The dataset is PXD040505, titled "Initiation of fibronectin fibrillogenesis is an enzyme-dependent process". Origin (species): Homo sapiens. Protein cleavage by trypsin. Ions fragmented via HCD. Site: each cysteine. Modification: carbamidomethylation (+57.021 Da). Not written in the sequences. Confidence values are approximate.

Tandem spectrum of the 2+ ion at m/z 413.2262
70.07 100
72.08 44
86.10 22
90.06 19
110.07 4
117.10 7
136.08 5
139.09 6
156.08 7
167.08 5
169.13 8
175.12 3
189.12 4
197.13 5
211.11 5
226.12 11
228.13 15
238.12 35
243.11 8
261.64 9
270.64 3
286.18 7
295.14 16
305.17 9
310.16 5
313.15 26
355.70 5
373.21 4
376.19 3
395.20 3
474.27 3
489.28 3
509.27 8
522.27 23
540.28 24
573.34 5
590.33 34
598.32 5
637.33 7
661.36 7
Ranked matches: unidentified
Precursor neutral mass: 824.438 Da